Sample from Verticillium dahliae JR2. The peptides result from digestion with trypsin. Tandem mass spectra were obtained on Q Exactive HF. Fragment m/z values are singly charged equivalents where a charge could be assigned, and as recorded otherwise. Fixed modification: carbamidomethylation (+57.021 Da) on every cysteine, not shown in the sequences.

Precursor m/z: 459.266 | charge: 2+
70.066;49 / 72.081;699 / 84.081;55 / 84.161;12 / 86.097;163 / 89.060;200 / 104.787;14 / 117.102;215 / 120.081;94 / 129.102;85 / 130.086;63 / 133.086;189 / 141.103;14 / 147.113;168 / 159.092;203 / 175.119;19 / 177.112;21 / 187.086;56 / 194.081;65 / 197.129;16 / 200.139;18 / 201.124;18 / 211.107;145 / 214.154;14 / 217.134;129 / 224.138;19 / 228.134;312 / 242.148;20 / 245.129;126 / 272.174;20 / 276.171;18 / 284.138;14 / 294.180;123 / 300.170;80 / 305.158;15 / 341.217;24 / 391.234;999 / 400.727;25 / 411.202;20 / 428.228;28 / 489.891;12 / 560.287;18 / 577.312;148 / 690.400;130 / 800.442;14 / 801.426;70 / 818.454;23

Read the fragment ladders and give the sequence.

The precursor appears at m/z 459.266 with charge 2+; its neutral mass is 916.517 Da.

Starting from water plus a proton (19.018), the y series reads from the C-terminus:
y1 147.113: +128.095 = K
y2 294.180: +147.067 = F
y3 391.234: +97.054 = P
y4 577.312: +186.078 = W
y5 690.400: +113.088 = L/I
y6 818.454: +128.054 = Q
MH+ exceeds the last y ion by 99.07, corresponding to V

Series: b; read from: N-terminus; start: a proton (1.007):
b2 228.134: +227.127 = a mass that would fit A + R, or L/I + N, or Q + V
b3 341.217: +113.083 = L/I

The matched peptide is VQLWPFK, calculated mass 916.517 Da. The steps do not tell L from I, so the letters chosen there are not shown by the ladders.

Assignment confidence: near certain
Peak identities: 391.234 y3, 72.081 imm V, 228.134 b2, 159.092 imm W, 147.113 y1, 86.097 imm L/I, 577.312 y4, 211.107 b2-17, 690.400 y5, 217.134 internal PF-28, 245.129 internal PF, 294.180 y2, 120.081 imm F, 129.102 y1-18, 300.170 internal LW, 801.426 y6-17, 130.086 y1-17, 84.081 imm K-17, 70.066 imm P, 428.228 internal QLW, 341.217 b3, 818.454 y6, 272.174 internal LW-28, 242.148 internal QL, 560.287 y4-17, 200.139 a2, 276.171 y2-18, 214.154 internal QL-28, 284.138 internal WP